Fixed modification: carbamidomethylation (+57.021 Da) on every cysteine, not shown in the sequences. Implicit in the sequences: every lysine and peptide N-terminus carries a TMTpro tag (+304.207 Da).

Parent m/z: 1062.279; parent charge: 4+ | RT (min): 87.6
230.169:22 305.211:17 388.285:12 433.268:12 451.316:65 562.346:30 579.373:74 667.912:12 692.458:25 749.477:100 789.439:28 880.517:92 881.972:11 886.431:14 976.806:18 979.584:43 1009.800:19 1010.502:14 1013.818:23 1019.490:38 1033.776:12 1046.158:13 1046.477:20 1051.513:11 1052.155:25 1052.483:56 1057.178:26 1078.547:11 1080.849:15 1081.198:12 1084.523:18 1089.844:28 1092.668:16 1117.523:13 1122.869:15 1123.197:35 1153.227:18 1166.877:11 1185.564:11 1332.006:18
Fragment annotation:
m/z 749.477: y4
m/z 880.517: y5
m/z 579.373: y2
m/z 451.316: y1
m/z 1052.483: b21^3+ isotope
m/z 979.584: y6
m/z 1123.197: b23^3+ isotope
m/z 562.346: y2-NH3
m/z 1089.844: b22^3+
m/z 789.439: b4
m/z 692.458: y3
m/z 1052.155: b21^3+
m/z 1153.227: y24^3+
m/z 305.211: cleaved tag
m/z 1092.668: y7
m/z 1122.869: b23^3+
m/z 433.268: b1
m/z 667.912: b6^2+
m/z 1078.547: b13-H3PO4^2+
Sequences that fit: {"QLQDKLNES[+79.9663]DEQHQENEGTNQLVMGIQK": "75%", "QLQDKLNESDEQHQENEGT[+79.9663]NQLVMGIQK": "10%"}
Positional isomers that this scan does not fully resolve.
Observed mass: 4245.087 Da

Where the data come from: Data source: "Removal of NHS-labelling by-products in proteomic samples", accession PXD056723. The study covers Homo sapiens and Bos taurus. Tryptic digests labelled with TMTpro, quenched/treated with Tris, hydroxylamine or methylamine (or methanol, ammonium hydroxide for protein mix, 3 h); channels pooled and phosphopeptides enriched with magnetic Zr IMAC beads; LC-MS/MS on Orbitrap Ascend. The sample: strain: Expi293; material: cell line tryptic peptides; treatment: pooled quench conditions; extract: phosphopeptide enriched (Zr IMAC); pooled channels: Tris, hydroxylamine, methylamine quench. Digestion protease: trypsin. Note that the data were acquired on Orbitrap Ascend with HCD fragmentation.